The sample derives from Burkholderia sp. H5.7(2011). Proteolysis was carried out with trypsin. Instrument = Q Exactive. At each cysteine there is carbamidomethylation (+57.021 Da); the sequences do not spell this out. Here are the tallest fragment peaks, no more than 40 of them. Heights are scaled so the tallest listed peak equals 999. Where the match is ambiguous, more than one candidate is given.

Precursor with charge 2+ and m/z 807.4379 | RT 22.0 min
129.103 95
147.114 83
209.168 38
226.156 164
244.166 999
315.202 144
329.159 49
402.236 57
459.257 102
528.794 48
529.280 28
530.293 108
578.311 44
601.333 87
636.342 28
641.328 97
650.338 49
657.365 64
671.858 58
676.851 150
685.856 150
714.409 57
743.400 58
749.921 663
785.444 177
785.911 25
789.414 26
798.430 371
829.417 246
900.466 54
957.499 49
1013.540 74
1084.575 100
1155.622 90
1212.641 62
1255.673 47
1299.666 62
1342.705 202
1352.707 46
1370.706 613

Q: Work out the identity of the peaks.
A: 147.114 = y1 +K, 244.166 = y2 +P, 315.202 = y3 +A, 402.236 = y4 +S, 459.257 = y5 +G, 530.293 = y6 +A, 601.333 = y7 +A, 714.409 = y8 +L, 785.444 = y9 +A, 957.499 = y11 +GD, 749.921 = y16(2+), 329.159 = b3 +DGR, 529.280 = b5 +VT, 657.365 = b6 +K, 829.417 = b8 +GD, 900.466 = b9 +A, 1013.540 = b10 +L, 1084.575 = b11 +A, 1155.622 = b12 +A, 578.311 = b12(2+), 1212.641 = b13 +G, 1299.666 = b14 +S, 650.338 = b14(2+), 1370.706 = b15 +A, 685.856 = b15(2+), 129.103 = y1-H2O, 226.156 = y2-H2O, 641.328 = b14-H2O(2+), 1352.707 = b15-H2O, 676.851 = b15-H2O(2+), 1342.705 = a15, 798.430 = precursor-H2O(2+)

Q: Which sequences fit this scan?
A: {"DGRVTKGDALAAGSAPK": 0.99}

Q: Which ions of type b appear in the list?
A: b3, b5, b6, b8, b9, b10, b11, b12, b13, b14 and b15.